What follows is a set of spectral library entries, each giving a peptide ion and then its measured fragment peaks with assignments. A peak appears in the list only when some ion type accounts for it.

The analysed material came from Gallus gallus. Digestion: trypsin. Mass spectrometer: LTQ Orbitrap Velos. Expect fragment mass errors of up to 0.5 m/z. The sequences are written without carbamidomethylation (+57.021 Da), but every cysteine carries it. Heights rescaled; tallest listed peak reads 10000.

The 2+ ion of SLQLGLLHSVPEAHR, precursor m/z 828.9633
1483.86: 654 b14 isotope; 1482.79: 586 b14; 1274.76: 560 b12; 1216.75: 1821 y11 isotope; 1215.76: 2306 y11; 1158.75: 834 y10;
1049.69: 1229 b10 isotope; 1048.63: 2291 b10; 1046.63: 2028 y9 isotope; 1045.63: 3633 y9; 1030.63: 3694 b10-H2O; 949.59: 1359 b9;
933.56: 3511 y8 isotope; 932.47: 9302 y8; 915.57: 956 y8-NH3; 914.42: 677 y8-H2O; 863.61: 1512 b8 isotope; 862.52: 2183 b8;
796.52: 2734 y7 isotope; 795.52: 6367 y7; 785.71: 998 y14++; 725.58: 995 b7; 708.48: 2698 y6 or b7-NH3; 707.53: 830 b7-H2O;
612.38: 773 b6; 610.32: 3047 y5 isotope; 609.32: 10000 y5; 594.46: 838 b6-H2O; 499.21: 573 b5; 481.32: 1307 b5-H2O;
383.22: 707 y3
Certainty: confident, 99%

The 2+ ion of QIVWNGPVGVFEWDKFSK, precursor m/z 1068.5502
1795.99: 1027 y15; 1610.78: 3884 y14 isotope; 1609.89: 4634 y14; 1495.76: 4512 y13; 1439.70: 3652 y12 isotope; 1438.77: 3940 y12;
1243.59: 6436 y10 isotope; 1242.63: 7095 y10; 1087.49: 1573 y8 isotope; 1086.51: 5581 y8; 1032.48: 1304 b10-H2O; 948.19: 10000 y16++;
940.56: 2522 y7 isotope; 939.43: 4277 y7; 921.41: 1163 y7-H2O; 898.68: 9824 y15++; 889.63: 1196 y15-H2O++; 877.58: 1090 b8-NH3;
811.44: 1727 y6 isotope; 810.51: 3755 y6; 748.61: 2439 y13++; 682.48: 1606 b6-NH3 isotope; 681.34: 3162 b6-NH3; 624.31: 1559 y5 or b5-NH3;
623.38: 1219 b5-H2O; 509.23: 3889 y4; 381.30: 990 y3
Certainty: confident, 99%

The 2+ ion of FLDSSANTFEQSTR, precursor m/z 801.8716
1342.67: 2480 y12; 1325.71: 1796 y12-NH3; 1228.69: 1089 y11 isotope; 1227.71: 2051 y11; 1140.83: 2479 y10; 1094.57: 1054 b10-H2O;
1054.54: 1697 y9 isotope; 1053.60: 6250 y9; 982.53: 10000 y8; 965.49: 1882 b9-H2O or y8-NH3; 869.50: 1443 y7 isotope; 868.62: 2932 y7;
819.50: 1444 b8-NH3; 767.35: 7446 y6; 620.35: 4915 y5; 491.37: 3752 y4; 363.52: 1323 y3; 261.07: 1462 b2
Certainty: confident, 99%

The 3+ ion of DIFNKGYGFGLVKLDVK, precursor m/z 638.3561
872.65: 102 y8 isotope; 871.62: 256 y8; 843.24: 1454 y15++; 834.71: 10000 b15++; 777.24: 445 b14++; 769.81: 410 y14++;
720.71: 1011 b13++; 712.67: 417 y13++; 702.63: 152 y6 isotope; 701.66: 272 y6; 648.55: 228 y12++; 602.51: 211 y5;
562.35: 462 y15+++; 246.21: 593 y2
Certainty: confident, 99%

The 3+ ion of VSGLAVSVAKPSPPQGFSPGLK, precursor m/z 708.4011
1212.70: 502 y12 isotope; 1211.73: 525 y12; 1096.67: 548 b12; 1012.99: 848 y21++; 969.32: 1981 y20++; 930.61: 511 y9;
884.26: 8560 y18++; 848.74: 7690 y17++; 811.92: 598 b17++; 799.23: 10000 y16++; 755.71: 2820 y15++; 670.58: 3425 y13++;
614.24: 347 b7; 606.43: 3005 y12++; 596.30: 781 b7-H2O; 527.25: 784 b6; 514.35: 4114 y10++; 428.29: 1162 b5;
410.24: 380 b5-H2O
Certainty: confident, 99%